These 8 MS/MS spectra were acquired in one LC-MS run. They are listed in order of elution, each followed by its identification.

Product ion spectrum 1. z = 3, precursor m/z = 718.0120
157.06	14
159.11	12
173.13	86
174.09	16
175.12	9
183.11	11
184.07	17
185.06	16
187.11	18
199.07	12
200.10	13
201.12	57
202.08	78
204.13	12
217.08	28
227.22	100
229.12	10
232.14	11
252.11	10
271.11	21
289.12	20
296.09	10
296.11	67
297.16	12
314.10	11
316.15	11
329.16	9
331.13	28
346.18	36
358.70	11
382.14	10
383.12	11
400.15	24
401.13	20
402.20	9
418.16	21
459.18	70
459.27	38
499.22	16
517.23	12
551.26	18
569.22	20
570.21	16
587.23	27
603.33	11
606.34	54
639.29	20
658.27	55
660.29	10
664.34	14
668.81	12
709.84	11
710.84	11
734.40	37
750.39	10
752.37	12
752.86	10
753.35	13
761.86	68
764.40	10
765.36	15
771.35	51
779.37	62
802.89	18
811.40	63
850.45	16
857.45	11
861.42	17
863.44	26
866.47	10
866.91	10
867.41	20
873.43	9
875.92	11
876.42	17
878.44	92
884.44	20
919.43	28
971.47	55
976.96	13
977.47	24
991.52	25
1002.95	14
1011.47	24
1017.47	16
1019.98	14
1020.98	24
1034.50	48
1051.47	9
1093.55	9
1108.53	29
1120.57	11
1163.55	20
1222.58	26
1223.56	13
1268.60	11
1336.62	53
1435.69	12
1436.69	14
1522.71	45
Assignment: ISNSEVSVNNHSILAQYC[+45.9877]K
Probability: 90%
Source protein: Trifunctional purine biosynthetic protein adenosine-3 (gart, Q9I9E6)
Matched peaks: int(VS-CO) 159.11, a2+ 173.13, int(SN-CO) 174.09, b2-H2O+ 183.11, int(SN-H2O) 184.07, int(VS) 187.11, int(SE-H2O) 199.07, int(AQ) 200.10, b2+ 201.12, int(SN) 202.08, int(SE) 217.08, int(EV) 229.12, int(NH) 252.11, int(SNS-H2O) 271.11, int(SNS) 289.12, y2+ 296.11, b3-H2O+ 297.16, int(SEV) 316.15, int(NSE) 331.13, b4+ 402.20, int(SNSE) 418.16, y3+ 459.18, y4-H2O+ 569.22, y4-NH3+ 570.21, y4+ 587.23, y5+ 658.27, y11-NH3++ 660.29, y11++ 668.81, y12-NH3++ 709.84, y13-H2O++ 752.86, y13-NH3++ 753.35, y13++ 761.86, y6+ 771.35, y14-NH3++ 802.89, y14++ 811.40, y15-H2O++ 866.91, y7-NH3+ 867.41, y15++ 875.92, y15++ 13C 876.42, y7+ 884.44, y16++ 919.43, y8+ 971.47, y18-NH3++ 1011.47, y18++ 1019.98, y9+ 1108.53, b11-H2O+ 1163.55, y10+ 1222.58, b12+ 1268.60, y11+ 1336.62, y12+ 1435.69, y12+ 13C 1436.69, y13+ 1522.71

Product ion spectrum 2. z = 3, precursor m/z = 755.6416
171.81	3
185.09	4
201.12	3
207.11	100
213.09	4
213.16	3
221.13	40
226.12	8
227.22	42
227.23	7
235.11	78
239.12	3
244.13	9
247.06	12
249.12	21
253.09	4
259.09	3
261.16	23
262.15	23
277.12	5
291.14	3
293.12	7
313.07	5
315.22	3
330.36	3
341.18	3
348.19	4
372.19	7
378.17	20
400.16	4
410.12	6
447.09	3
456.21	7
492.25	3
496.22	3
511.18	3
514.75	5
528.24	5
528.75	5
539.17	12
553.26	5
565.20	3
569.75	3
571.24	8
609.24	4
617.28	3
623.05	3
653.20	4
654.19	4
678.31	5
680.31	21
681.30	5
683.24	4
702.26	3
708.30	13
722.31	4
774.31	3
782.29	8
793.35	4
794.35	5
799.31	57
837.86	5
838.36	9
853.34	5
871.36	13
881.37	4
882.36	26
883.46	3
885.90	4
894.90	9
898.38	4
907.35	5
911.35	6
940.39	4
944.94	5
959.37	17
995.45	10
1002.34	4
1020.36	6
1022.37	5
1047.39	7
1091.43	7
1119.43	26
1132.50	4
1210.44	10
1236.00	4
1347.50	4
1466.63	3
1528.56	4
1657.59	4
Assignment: SFIPDKDDHYC[+45.9877]VPC[+45.9877]YENK
Probability: 90%
Source protein: Four and a half LIM domains protein 3 (fhl3a, E7EZP9)
Matched peaks: int(PD-CO) 185.09, a2+ 207.11, int(PD) 213.09, b2+ 235.11, y2-NH3+ 244.13, int(PC[+45.9877]) 247.06, int(DH) 253.09, y2+ 261.16, int(YE) 293.12, int(YC[+45.9877]) 313.07, int(PDK) 341.18, b3+ 348.19, y3-H2O+ 372.19, y6++ 400.16, int(PC[+45.9877]Y) 410.12, int(PDKD) 456.21, int(KDDH) 496.22, b9++ 528.24, b9++ 13C 528.75, int(PC[+45.9877]YE) 539.17, y4+ 553.26, int(PDKDD) 571.24, y5+ 702.26, int(PDKDDH) 708.30, y6-NH3+ 782.29, y6+ 799.31, y13++ 853.34, y7-NH3+ 881.37, y7+ 898.38, y15++ 959.37, y8+ 1047.39, y9+ 1210.44, y10+ 1347.50, b12+ 1466.63

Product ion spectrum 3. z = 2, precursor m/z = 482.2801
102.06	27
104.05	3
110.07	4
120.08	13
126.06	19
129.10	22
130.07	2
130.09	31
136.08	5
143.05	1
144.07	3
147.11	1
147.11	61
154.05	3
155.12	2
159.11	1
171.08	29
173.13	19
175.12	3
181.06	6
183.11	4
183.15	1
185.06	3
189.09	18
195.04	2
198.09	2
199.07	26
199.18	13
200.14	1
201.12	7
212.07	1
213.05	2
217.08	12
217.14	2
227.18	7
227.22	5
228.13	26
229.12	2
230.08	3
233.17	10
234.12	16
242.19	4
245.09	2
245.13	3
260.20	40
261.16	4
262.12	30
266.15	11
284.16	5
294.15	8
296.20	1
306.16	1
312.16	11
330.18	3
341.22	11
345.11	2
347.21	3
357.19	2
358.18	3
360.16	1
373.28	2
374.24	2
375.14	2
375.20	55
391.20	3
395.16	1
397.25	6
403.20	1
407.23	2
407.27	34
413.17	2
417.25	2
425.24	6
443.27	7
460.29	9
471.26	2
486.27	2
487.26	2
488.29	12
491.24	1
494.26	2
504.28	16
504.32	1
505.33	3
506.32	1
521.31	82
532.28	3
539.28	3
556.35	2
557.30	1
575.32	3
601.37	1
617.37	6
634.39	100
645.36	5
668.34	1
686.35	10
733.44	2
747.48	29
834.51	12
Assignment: ESLLNFIK
Probability: 99%
Source protein: Protein disulfide-isomerase (p4hb, A0A0R4IPV5)
Matched peaks: a1+ 102.06, imm F 120.08, y1-H2O+ 129.10, y1-NH3+ 130.09, y1+ 147.11, int(SL-CO) 173.13, int(SL-H2O) 183.11, a2+ 189.09, b2-H2O+ 199.07, int(LL-CO) 199.18, int(LN-CO) 200.14, int(SL) 201.12, b2+ 217.08, int(LL) 227.18, int(LN) 228.13, int(NF-CO) 234.12, y2-H2O+ 242.19, y2+ 260.20, y4++ 261.16, int(NF) 262.12, b3-H2O+ 312.16, int(LLN) 341.22, y6++ 374.24, int(LNF) 375.20, y3+ 407.27, b4-H2O+ 425.24, int(LLNF) 488.29, y4-NH3+ 504.28, y4+ 521.31, b5-H2O+ 539.28, y5-NH3+ 617.37, y5+ 634.39, b6-H2O+ 686.35, y6+ 747.48, y7+ 834.51

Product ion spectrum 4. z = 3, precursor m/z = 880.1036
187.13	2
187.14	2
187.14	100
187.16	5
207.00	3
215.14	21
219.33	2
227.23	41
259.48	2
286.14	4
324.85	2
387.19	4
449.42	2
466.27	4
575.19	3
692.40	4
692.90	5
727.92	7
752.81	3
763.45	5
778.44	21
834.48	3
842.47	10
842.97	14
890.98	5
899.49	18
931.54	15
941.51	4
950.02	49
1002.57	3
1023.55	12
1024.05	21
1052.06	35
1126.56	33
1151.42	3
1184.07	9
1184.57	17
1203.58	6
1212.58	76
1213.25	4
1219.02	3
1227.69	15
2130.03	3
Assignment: TLGDC[+45.9877]GFTNQTARPQAPATVGLAFR
Probability: 90%
Source protein: Elongin-B (elob, F1QF30)
Matched peaks: a2+ 187.14, b2+ 215.14, int(LGD) 286.14, b4+ 387.19, y9++ 466.27, b6-H2O+ 575.19, y13++ 692.40, y13++ 13C 692.90, y14++ 727.92, y7+ 763.45, y15++ 778.44, y8+ 834.48, y16++ 842.47, y16++ 13C 842.97, y17-NH3++ 890.98, y17++ 899.49, y9+ 931.54, y18-NH3++ 941.51, y18++ 950.02, y10+ 1002.57, y19++ 1023.55, y19++ 13C 1024.05, y20++ 1052.06, y21++ 1126.56, y22++ 1184.07, y22++ 13C 1184.57, y23-H2O++ 1203.58, y23++ 1212.58, y12+ 1227.69

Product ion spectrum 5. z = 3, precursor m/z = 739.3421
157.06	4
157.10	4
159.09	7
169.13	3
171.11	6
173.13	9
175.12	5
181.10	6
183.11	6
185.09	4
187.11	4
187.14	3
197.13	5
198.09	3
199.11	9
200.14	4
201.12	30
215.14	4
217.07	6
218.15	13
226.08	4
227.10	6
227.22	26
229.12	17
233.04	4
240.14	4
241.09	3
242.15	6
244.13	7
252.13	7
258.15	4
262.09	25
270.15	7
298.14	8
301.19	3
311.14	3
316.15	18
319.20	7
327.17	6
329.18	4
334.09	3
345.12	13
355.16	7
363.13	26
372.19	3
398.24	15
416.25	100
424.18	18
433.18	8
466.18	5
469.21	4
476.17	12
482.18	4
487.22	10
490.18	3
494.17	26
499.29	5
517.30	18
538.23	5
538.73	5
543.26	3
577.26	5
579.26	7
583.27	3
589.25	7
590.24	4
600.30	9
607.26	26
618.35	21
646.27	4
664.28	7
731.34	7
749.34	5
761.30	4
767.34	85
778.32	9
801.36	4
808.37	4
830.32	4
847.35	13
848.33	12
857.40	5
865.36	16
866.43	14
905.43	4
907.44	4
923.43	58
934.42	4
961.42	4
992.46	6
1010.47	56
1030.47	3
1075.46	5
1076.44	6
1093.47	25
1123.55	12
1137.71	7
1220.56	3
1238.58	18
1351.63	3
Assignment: M[+15.9949]NTMLGNSLDLSGVC[+45.9877]TTPTAK
Probability: 90%
Matched peaks: int(GV) 157.10, int(LG) 171.11, int(TP-H2O) 181.10, b2-CH4SO+ 198.09, int(TP) 199.11, y2-H2O+ 200.14, y2-NH3+ 201.12, y2+ 218.15, int(LD) 229.12, int(LSG-H2O) 240.14, int(SGV) 244.13, int(PTA-H2O) 252.13, int(LSG) 258.15, b2+ 262.09, int(PTA) 270.15, int(SLD-H2O) 298.14, y3-H2O+ 301.19, int(SLD) 316.15, y3+ 319.20, b3-H2O+ 345.12, b3+ 363.13, int(LGNS) 372.19, y4-H2O+ 398.24, y4+ 416.25, a4+ 466.18, b4-H2O+ 476.17, b4+ 494.17, y5-H2O+ 499.29, y5+ 517.30, b5-CH4SO+ 543.26, a5+ 579.26, b5-H2O+ 589.25, b5-NH3+ 590.24, b5+ 607.26, y6+ 618.35, b6-H2O+ 646.27, b6+ 664.28, y7-H2O+ 749.34, b7-NH3+ 761.30, y7+ 767.34, b7+ 778.32, b8-CH4SO+ 801.36, b8-H2O+ 847.35, b8-NH3+ 848.33, b8+ 865.36, y9-H2O+ 905.43, y9+ 923.43, y10-H2O+ 992.46, y10+ 1010.47, b10-H2O+ 1075.46, b10-NH3+ 1076.44, b10+ 1093.47, y11+ 1123.55, y12-H2O+ 1220.56, y12+ 1238.58

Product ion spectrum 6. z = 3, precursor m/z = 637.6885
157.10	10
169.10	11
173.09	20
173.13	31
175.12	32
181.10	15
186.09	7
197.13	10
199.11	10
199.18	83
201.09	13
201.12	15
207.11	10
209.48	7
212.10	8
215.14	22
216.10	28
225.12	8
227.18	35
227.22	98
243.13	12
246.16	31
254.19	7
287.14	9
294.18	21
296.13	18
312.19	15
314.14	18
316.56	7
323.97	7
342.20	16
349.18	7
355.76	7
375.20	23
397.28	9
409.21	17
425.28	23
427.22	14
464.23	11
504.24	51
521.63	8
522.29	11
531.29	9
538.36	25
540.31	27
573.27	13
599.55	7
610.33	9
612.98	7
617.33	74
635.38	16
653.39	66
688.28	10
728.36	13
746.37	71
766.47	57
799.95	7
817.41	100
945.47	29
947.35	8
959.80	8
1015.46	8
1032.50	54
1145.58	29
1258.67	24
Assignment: ILDPTLLLSQAEIEEAR
Probability: 99%
Source protein: Sideroflexin-4 (sfxn4, A8E7G5)
Matched peaks: int(AE-CO) 173.09, int(LS-CO) 173.13, y1+ 175.12, int(PT-H2O) 181.10, int(TL-H2O) 197.13, int(PT) 199.11, a2+ 199.18, int(AE) 201.09, int(LS) 201.12, int(TL) 215.14, int(SQ) 216.10, int(EI-H2O) 225.12, b2+ 227.18, int(EI) 243.13, y2+ 246.16, int(SQA) 287.14, int(PTL-H2O) 294.18, int(DPT-H2O) 296.13, int(PTL) 312.19, int(DPT) 314.14, b3+ 342.20, y3+ 375.20, y7++ 409.21, int(PTLL) 425.28, int(LDPT) 427.22, y8-H2O++ 464.23, y4+ 504.24, b5-H2O+ 522.29, int(PTLLL) 538.36, b5+ 540.31, y5+ 617.33, b6-H2O+ 635.38, b6+ 653.39, y6-H2O+ 728.36, y6+ 746.37, b7+ 766.47, y7+ 817.41, y8+ 945.47, y9-NH3+ 1015.46, y9+ 1032.50, y10+ 1145.58, y11+ 1258.67

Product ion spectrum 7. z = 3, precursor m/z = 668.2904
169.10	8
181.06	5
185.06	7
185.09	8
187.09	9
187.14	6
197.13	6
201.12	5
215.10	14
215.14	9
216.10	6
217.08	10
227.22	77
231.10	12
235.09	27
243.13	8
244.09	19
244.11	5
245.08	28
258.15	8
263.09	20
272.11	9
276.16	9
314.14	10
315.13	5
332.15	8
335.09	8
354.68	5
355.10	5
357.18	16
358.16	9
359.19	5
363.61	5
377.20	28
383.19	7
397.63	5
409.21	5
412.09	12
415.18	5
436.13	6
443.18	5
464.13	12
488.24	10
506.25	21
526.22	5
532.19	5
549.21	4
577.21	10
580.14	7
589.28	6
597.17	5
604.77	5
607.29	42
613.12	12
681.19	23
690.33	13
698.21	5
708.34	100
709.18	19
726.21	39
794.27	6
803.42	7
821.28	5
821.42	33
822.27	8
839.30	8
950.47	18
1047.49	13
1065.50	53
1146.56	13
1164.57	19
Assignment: LC[+45.9877]C[+45.9877]ANEIVDELTTETEK
Probability: 90%
Source protein: GATOR2 complex protein WDR59 isoform X1 (wdr59, A0A286YB35)
Matched peaks: int(LT-CO) 187.14, int(LT-H2O) 197.13, int(VD) 215.10, int(LT) 215.14, int(NE-CO) 216.10, int(TE) 231.10, a2+ 235.09, int(EI) 243.13, int(NE) 244.09, b2-H2O+ 245.08, y2-H2O+ 258.15, b2+ 263.09, y2+ 276.16, int(TTE-H2O) 314.14, int(ANE) 315.13, int(TTE) 332.15, int(C[+45.9877]AN) 335.09, y6++ 354.68, int(NEI) 357.18, int(DEL) 358.16, y3-H2O+ 359.19, y3+ 377.20, b3+ 412.09, int(C[+45.9877]ANE) 464.13, y4-H2O+ 488.24, y4+ 506.25, b5-NH3+ 580.14, y5-H2O+ 589.28, b5+ 597.17, y5+ 607.29, y6-H2O+ 690.33, a6+ 698.21, y6+ 708.34, b6-NH3+ 709.18, b6+ 726.21, y7-H2O+ 803.42, b7-H2O+ 821.28, y7+ 821.42, b7-NH3+ 822.27, b7+ 839.30, y8+ 950.47, y9-H2O+ 1047.49, y9+ 1065.50, y10-H2O+ 1146.56, y10+ 1164.57

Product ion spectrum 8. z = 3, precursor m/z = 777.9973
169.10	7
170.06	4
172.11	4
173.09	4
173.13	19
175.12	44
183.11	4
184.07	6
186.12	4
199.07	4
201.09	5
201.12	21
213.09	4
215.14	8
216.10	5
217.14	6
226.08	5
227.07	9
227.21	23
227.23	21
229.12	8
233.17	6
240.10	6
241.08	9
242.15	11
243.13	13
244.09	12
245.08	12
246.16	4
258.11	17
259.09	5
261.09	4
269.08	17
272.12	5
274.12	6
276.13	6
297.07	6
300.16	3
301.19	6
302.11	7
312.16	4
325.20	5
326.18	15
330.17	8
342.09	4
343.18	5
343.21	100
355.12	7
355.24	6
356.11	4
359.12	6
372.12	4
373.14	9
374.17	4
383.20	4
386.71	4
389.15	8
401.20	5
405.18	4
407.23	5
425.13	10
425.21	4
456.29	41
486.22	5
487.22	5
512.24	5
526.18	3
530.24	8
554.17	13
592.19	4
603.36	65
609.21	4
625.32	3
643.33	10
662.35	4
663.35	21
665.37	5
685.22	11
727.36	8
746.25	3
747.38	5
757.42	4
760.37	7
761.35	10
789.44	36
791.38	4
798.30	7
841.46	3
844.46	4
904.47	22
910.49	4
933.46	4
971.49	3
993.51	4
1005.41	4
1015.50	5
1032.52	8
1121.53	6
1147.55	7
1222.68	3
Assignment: C[+45.9877]FQEMLEEEDQDWFIPAR
Probability: 90%
Source protein: Polyadenylate-binding protein-interacting protein 2B (paip2b, Q6PBS9)
Matched peaks: int(PA) 169.10, y3++ 172.11, y1+ 175.12, int(LE-CO) 215.14, int(DQ-CO) 216.10, int(ED-H2O) 227.07, int(QE-H2O) 240.10, int(EE-H2O) 241.08, int(LE) 243.13, int(DQ) 244.09, int(ED) 245.08, y2+ 246.16, int(QE) 258.11, int(EE) 259.09, int(EM) 261.09, a2+ 269.08, int(DW-CO) 274.12, int(FQ) 276.13, b2+ 297.07, int(DW) 302.11, y3-H2O+ 325.20, y3-NH3+ 326.18, y3+ 343.21, int(EDQ-H2O) 355.12, int(DQD) 359.12, int(EDQ) 373.14, int(EML) 374.17, y6-NH3++ 386.71, int(QEM) 389.15, int(FQE) 405.18, b3+ 425.13, y4+ 456.29, a4+ 526.18, b4+ 554.17, y5+ 603.36, b5+ 685.22, y6+ 789.44, b6+ 798.30, y7+ 904.47, y8-NH3+ 1015.50, y8+ 1032.52, y9+ 1147.55

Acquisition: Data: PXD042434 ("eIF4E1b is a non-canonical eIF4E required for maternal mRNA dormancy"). Organism: Danio rerio. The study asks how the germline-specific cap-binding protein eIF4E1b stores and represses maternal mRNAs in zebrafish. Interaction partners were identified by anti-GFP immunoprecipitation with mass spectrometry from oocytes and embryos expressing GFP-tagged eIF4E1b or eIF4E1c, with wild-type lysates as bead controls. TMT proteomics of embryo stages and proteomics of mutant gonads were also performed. The digesting enzyme was trypsin. Dissociation method: HCD.